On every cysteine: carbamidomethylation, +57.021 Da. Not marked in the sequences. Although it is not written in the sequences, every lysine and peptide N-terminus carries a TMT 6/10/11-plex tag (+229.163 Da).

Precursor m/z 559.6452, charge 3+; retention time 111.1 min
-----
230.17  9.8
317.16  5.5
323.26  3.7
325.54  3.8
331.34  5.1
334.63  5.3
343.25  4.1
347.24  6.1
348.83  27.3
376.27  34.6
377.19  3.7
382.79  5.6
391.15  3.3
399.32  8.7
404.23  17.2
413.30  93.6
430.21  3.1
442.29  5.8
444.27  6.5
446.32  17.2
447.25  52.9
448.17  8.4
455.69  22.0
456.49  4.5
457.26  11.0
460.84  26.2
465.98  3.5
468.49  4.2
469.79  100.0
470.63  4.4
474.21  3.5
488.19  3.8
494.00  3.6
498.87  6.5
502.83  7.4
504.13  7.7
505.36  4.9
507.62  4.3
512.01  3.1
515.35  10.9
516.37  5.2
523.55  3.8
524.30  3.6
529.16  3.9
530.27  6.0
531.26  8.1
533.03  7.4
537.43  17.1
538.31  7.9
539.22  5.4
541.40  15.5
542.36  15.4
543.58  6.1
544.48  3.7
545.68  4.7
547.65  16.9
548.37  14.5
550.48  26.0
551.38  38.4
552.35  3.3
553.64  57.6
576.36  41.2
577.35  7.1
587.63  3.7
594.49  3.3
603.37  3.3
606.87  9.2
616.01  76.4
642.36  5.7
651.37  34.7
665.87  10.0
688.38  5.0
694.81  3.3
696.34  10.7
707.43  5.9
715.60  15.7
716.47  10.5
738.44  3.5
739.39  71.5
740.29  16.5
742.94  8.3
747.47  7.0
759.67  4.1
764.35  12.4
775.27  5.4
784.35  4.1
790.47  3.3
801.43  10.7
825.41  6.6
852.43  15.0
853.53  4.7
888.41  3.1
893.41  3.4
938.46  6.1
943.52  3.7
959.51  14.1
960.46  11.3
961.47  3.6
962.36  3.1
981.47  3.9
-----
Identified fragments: 376.27 -> y1, 447.25 -> y2, 576.36 -> y3, 739.39 -> y4, 852.43 -> y5, 981.47 -> y6, 444.27 -> b2, 696.34 -> b4, 348.83 -> b4++, 825.41 -> b5, 413.30 -> b5++, 938.46 -> b6, 469.79 -> b6++, 551.38 -> b7++, 616.01 -> b8++, 651.37 -> b9++, 404.23 -> b5-H2O++, 460.84 -> b6-H2O++, 606.87 -> b8-H2O++, 531.26 -> a3, 553.64 -> p-H2O+++, 377.19 -> y1 isotope, 448.17 -> y2 isotope, 577.35 -> y3 isotope, 740.29 -> y4 isotope, 853.53 -> y5 isotope
Proposed peptide: TLN[Deamidated]HEIYEAK
Certainty: 0.95
Alternatives: none in contention
PTMs: deamidation on N3
Molecular formula: C70[13C]8H123N15[15N]2O23
Calculated monoisotopic mass: 1675.9187 Da
Precursor error: -2.9 ppm
Explained intensity: 60%
Bond coverage: 7 of 9
Source protein: Amine oxidase [flavin-containing] B (Maob, P19643)
Protein positions: 249-258
Neutral mass: 1675.914 Da
Order taken from the database: T1-L2, N3-H4

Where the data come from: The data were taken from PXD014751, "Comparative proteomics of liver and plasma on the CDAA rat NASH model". Sample organism: Rattus norvegicus. Conditions of this sample: strain: Han Wistar (RjHan:WI); time: 12 weeks on diet; diet: CDAA and CSAA animals mixed in one TMT plex. Proteolytic enzyme: trypsin. Note that the data were acquired on Orbitrap Fusion Lumos with CID fragmentation. MS2 resolution: low (0.5 m/z tolerance).